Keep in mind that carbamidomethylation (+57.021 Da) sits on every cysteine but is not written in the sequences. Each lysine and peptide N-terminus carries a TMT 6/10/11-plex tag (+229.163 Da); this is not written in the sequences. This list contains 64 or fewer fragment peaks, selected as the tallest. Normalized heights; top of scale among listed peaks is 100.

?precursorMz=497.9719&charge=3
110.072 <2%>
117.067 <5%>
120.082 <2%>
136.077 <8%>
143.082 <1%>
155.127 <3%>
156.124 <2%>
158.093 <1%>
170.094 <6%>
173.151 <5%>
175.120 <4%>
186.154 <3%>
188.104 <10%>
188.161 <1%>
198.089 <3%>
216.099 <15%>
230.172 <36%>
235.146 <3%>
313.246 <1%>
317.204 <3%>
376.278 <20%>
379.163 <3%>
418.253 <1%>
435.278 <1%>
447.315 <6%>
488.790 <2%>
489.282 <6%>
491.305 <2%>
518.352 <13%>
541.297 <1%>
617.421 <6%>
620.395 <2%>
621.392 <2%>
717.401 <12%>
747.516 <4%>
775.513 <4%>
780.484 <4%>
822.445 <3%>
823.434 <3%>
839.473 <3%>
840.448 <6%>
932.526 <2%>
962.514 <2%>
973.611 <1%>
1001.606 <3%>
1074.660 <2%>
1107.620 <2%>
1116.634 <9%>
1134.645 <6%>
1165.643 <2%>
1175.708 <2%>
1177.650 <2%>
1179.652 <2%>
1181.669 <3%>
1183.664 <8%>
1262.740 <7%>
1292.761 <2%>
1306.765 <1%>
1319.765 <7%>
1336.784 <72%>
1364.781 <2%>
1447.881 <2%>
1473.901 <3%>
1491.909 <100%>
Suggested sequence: STKPEDK [highly likely, 90%]
Modified residues: only the fixed ones | Calculated monoisotopic mass: 1490.8913 Da | Explained intensity: 43% | Organism: Cupriavidus necator | Precursor neutral mass: 1490.894 Da | Order taken from the database: P4-E5
Peaks accounted for: 376.278 is y1+ | 491.305 is y2+ | 717.401 is y4+ | 1074.660 is y5+ | 1175.708 is y6+ | 317.204 is b1+ | 418.253 is b2+ | 775.513 is b3+ | 1001.606 is b5+ | 1116.634 is b6+ | 747.516 is a3+ | 973.611 is a5+ | 1491.909 is prec+ | 230.172 is cleaved tag

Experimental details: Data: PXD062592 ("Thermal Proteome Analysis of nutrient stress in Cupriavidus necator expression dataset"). Source organism: Cupriavidus necator H16. The sample: strain: H16; material: cells. Digestion of the proteins employed trypsin. MS/MS acquired on Q Exactive. The software merged each recognised isotope cluster into one peak at charge 1.